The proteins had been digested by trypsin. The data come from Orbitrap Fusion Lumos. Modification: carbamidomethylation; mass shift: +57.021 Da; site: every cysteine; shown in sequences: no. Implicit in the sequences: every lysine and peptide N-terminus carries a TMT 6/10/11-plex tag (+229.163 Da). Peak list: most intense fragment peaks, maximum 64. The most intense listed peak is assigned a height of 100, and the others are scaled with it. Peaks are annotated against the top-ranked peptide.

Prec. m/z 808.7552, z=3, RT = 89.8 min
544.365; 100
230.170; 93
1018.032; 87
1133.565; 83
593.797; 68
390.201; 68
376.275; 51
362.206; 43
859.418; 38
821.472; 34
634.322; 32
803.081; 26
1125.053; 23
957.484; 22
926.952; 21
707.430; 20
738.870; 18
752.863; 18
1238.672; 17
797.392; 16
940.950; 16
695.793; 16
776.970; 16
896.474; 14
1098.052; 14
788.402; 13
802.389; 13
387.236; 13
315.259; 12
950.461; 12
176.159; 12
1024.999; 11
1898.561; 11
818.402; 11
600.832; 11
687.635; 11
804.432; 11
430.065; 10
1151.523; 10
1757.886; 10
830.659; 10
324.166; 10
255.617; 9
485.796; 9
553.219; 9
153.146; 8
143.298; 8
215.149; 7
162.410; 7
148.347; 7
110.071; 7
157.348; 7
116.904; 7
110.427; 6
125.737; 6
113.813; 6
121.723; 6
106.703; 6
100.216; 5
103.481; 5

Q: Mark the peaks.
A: y1 = 376.275 | y3 = 544.365 | y4 = 707.430 | y5 = 821.472 | y9 = 1238.672 | y16++ = 1018.032 | b1 = 390.201 | b3 = 634.322 | b5 = 818.402 | b8++ = 593.797 | b11++ = 752.863 | b12++ = 802.389 | b13++ = 859.418 | b14++ = 940.950 | b16++ = 1024.999 | b6-NH3 = 957.484 | a1 = 362.206 | parent-NH3+++ = 803.081 | cleaved tag = 230.170

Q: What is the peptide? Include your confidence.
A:
  CPFPSRPDNGFVNYPAK, 99%

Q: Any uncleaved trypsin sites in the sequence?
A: There are none.

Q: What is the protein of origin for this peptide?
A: Beta-2-glycoprotein 1 (APOH, A0ABI7X0V5), residues 205 to 221.

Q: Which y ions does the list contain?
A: y1, y3, y4, y5, y9 and y16.